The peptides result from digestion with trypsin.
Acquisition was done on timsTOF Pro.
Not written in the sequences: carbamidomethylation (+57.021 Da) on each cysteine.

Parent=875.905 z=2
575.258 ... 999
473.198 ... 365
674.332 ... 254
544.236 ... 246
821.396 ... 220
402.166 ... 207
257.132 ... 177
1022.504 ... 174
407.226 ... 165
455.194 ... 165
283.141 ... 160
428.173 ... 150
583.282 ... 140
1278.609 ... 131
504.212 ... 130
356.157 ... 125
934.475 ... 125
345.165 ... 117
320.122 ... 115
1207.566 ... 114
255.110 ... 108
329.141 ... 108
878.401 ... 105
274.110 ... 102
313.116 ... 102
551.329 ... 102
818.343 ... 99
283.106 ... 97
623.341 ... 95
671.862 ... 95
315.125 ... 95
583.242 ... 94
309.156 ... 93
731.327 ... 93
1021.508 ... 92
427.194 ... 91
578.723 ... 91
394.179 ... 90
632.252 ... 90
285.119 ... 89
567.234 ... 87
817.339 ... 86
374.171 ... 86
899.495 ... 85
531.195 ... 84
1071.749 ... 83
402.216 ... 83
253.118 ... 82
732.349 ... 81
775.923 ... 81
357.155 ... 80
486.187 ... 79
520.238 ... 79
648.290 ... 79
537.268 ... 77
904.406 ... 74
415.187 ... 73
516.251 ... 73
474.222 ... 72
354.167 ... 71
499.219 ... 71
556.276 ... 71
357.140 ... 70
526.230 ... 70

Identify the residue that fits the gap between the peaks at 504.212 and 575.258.
The residue mass of alanine (A) is 71.037, which matches the gap of 71.046.

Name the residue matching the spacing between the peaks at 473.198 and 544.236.
The match is alanine (A): gap 71.038, residue mass 71.037.

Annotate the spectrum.
253.12 y2 +AY, 504.21 y4 +NH, 575.26 y5 +A, 674.33 y6 +V, 821.40 y7 +F, 934.48 y8 +L, 1021.51 y9 +S, 1207.57 y11 +GE, 1278.61 y12 +A, 402.17 b5, 473.20 b6 +A, 544.24 b7 +A, 817.34 b10 +GES, 313.12 b4-H2O, 455.19 b6-H2O, 526.23 b7-H2O, 583.24 b8-H2O

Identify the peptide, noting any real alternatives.
GDTGAAAGESLFVANHAY
Reliability: 0.99